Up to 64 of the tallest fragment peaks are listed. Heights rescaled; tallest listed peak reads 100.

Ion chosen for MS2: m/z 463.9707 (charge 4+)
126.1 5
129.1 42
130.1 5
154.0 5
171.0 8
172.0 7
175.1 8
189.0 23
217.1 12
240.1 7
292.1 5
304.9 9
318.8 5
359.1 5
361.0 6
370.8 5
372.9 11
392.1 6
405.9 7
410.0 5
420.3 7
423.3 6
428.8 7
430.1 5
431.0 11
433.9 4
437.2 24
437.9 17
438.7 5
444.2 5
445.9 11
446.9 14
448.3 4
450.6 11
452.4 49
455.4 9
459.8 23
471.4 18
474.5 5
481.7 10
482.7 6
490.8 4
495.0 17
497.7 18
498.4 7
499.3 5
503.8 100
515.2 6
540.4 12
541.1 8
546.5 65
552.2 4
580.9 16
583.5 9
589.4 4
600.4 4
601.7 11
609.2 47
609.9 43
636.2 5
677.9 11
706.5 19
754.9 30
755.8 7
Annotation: y14^3+ (503.8) | y15^3+ or b11-H2O^2+ (546.5) | y12^3+ (452.4) | y11^2+ (609.2) | y14^2+ (754.9) | y7^2+ (437.2) | a2 (189.0) | p-H2O^4+ (459.8) | y13^2+ (706.5) | y13^3+ or a5 (471.4) | y8^2+ (495.0) | y10^2+ (580.9) | b2 (217.1) | y6^2+ (372.9) | y12^2+ (677.9) | b10-H2O^2+ (481.7) | y1 (175.1) | y4 (515.2) | b6 (636.2) | b10^2+ (490.8)
Best match: SEKPGHGGDDEQTPSRR
How sure: 0.99
Modified residues: none
Formula: C73H117N27O30
Theoretical neutral mass: 1851.8460 Da
Mass error: +4.2 ppm
Bonds covered: 11 of 16
Observed mass: 1851.854 Da

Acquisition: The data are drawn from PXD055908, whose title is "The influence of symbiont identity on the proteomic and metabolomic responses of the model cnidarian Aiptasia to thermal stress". In terms of species, the sample is from Exaiptasia diaphana. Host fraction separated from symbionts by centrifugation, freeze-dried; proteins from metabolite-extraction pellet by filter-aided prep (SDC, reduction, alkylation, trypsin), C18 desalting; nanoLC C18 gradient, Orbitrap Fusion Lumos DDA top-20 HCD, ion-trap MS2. Recorded for this sample: material: host tissue fraction (symbionts removed). The proteins underwent trypsin digestion. Mass spectrometer Orbitrap Fusion Lumos, fragmentation HCD. Low-resolution MS/MS; allow 0.5 m/z on fragment masses.